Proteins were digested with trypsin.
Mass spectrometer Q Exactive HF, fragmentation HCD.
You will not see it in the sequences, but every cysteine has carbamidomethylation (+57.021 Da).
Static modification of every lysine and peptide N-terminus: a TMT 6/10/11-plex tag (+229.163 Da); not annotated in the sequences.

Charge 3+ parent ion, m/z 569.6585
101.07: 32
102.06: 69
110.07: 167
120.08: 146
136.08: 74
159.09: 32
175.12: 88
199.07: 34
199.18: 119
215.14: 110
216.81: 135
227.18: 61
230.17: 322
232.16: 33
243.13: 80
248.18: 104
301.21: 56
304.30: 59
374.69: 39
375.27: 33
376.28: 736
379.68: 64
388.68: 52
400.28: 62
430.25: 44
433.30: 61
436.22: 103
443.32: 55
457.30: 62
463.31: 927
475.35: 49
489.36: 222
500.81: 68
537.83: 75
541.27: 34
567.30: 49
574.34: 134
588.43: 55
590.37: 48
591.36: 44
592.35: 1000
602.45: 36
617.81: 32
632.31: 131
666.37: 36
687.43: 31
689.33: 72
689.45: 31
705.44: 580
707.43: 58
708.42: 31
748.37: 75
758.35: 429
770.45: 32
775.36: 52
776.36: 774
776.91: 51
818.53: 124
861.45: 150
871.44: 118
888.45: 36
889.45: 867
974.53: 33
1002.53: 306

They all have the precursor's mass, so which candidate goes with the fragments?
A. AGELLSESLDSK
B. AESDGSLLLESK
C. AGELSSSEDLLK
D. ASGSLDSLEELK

Option: B; peptide: AESDGSLLLESK.

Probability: 99%
Marked peaks: 102.06 [E immonium], 199.18 [int LL-CO], 215.14 [int LE-CO], 227.18 [int LL], 230.17 [intact tag], 232.16 [y2^2], 243.13 [int LE], 301.21 [b1], 376.28 [y1], 430.25 [b2], 457.30 [y6-H2O^2], 463.31 [y2], 500.81 [y7-H2O^2], 574.34 [y3-H2O], 592.35 [y3], 632.31 [b4], 687.43 [y4-H2O], 689.33 [b5], 705.44 [y4], 748.37 [a6], 758.35 [b6-H2O], 776.36 [b6], 818.53 [y5], 861.45 [a7], 871.44 [b7-H2O], 889.45 [b7], 1002.53 [b8]